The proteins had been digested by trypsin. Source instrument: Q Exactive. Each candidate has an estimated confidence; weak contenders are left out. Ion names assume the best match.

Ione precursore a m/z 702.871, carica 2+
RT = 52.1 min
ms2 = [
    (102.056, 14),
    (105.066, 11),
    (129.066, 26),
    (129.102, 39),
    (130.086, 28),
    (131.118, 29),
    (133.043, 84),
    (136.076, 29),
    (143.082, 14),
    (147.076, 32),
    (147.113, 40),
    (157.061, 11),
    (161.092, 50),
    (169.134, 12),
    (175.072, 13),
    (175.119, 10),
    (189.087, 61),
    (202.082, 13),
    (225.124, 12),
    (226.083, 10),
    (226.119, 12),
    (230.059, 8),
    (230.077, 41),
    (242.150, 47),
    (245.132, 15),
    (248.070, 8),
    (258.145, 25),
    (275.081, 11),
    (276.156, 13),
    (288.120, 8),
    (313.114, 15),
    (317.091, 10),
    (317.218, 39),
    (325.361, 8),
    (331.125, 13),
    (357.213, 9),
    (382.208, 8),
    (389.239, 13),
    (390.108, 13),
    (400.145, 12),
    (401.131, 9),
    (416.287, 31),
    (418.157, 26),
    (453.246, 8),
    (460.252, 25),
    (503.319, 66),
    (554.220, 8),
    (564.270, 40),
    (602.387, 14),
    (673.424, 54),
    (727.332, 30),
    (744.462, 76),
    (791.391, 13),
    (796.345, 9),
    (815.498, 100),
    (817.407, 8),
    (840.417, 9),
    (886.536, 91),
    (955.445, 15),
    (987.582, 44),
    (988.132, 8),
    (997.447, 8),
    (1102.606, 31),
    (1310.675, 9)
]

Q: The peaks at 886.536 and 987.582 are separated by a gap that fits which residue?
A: The gap comes to 101.046. The residue that fits is threonine (T), residue mass 101.048.

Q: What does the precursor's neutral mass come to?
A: That works out to 1403.727 Da: (m/z − 1.00728) × 2.

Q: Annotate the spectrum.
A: 147.11 [y1 +K]; 317.22 [y3 +GL]; 416.29 [y4 +V]; 503.32 [y5 +S]; 602.39 [y6 +V]; 673.42 [y7 +A]; 744.46 [y8 +A]; 815.50 [y9 +A]; 886.54 [y10 +A]; 987.58 [y11 +T]; 1102.61 [y12 +D]; 189.09 [b2 +TS]; 418.16 [b4 +ND]; 129.10 [y1-H2O]; 130.09 [y1-NH3]; 400.15 [b4-H2O]; 401.13 [b4-NH3]; 161.09 [a2]; 143.08 [internal-AA]; 202.08 [internal-SN]; 230.08 [internal-ND]; 242.15 [internal-AAV]; 258.15 [internal-AVS]; 288.12 [internal-DTA]; 313.11 [internal-NDT-H2O]; 331.13 [internal-NDT]; 357.21 [internal-AVSV]

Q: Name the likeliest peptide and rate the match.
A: TSNDTAAAAVSVGLK
Confidence: confident, 99%

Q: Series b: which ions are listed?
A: b2 and b4.